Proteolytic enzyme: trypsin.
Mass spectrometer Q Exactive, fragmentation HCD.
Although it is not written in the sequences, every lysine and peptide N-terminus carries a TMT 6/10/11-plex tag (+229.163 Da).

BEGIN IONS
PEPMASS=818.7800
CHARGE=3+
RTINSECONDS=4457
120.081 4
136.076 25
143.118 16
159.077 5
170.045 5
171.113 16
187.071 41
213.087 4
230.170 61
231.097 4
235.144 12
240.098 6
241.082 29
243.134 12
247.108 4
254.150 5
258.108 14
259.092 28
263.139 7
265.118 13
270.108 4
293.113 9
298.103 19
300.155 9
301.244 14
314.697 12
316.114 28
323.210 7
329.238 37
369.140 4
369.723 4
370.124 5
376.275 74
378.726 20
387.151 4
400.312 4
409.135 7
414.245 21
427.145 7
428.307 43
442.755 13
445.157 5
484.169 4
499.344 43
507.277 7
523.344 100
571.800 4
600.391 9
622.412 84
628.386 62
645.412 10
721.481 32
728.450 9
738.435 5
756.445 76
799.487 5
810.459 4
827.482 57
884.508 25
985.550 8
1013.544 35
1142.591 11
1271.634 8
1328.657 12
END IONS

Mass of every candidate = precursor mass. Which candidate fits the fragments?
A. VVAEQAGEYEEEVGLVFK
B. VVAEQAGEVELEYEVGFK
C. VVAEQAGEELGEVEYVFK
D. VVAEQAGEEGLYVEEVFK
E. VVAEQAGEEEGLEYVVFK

E, that is, VVAEQAGEEEGLEYVVFK. Ion matches (b and y): 11 for A, 10 for B, 12 for C, 12 for D and 15 for E.

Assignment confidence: 0.99
What each peak is: 120.081 is imm F | 136.076 is imm Y | 143.118 is internal VA-CO | 159.077 is internal GE-CO | 171.113 is internal VA | 187.071 is internal GE | 230.170 is tag ion | 231.097 is internal EE-CO | 235.144 is internal YV-CO | 240.098 is internal EQ-H2O | 241.082 is internal EE-H2O | 243.134 is internal LE | 258.108 is internal EQ | 259.092 is internal EE | 263.139 is internal YV | 265.118 is internal EY-CO | 293.113 is internal EY | 298.103 is internal GEE-H2O | 300.155 is internal VAE | 301.244 is a_1 | 316.114 is internal GEE | 329.238 is b_1 | 376.275 is y_1 | 387.151 is internal AGEE | 400.312 is a_2 | 428.307 is b_2 | 445.157 is internal GEEE | 499.344 is b_3 | 523.344 is y_2 | 600.391 is a_4 | 622.412 is y_3 | 628.386 is b_4 | 721.481 is y_4 | 728.450 is a_5 | 738.435 is b_5-H2O | 756.445 is b_5 | 799.487 is a_6 | 810.459 is b_6-NH3 | 827.482 is b_6 | 884.508 is b_7 | 985.550 is a_8 | 1013.544 is b_8 | 1142.591 is b_9 | 1271.634 is b_10 | 1328.657 is b_11